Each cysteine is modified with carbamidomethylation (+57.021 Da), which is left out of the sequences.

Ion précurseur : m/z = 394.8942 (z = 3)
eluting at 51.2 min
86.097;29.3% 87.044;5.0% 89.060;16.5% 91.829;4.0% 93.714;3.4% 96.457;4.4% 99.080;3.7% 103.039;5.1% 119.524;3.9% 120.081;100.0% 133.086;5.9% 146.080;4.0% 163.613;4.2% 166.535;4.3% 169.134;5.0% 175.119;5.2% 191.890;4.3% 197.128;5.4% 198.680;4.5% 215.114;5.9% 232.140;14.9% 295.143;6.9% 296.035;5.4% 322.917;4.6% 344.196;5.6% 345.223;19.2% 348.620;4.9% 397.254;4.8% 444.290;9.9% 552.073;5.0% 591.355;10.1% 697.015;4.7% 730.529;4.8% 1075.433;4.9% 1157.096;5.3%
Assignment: FFTPVFVIGR
Confidence: 0.99
Other possibilities: none
Modifications: none
Monoisotopic mass: 1181.6597 Da
Backbone bonds with an ion: 6 of 9
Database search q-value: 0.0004
Protein match: Citrate synthase (gltA, P56062)
Residues: 388-397
Taxon: Helicobacter pylori
Peak annotations: 86.097 (immonium L/I); 120.081 (immonium F); 169.134 (internal-PV-CO); 175.119 (y(1)); 197.128 (internal-PV); 215.114 (y(2)-NH3); 232.140 (y(2)); 295.143 (b(2)); 344.196 (internal-PVF); 345.223 (y(3)); 444.290 (y(4)); 591.355 (y(5))

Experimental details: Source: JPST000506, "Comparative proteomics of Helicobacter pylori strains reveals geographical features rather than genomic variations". The sample: organism: Helicobacter pylori. Proteins were cut into peptides with trypsin.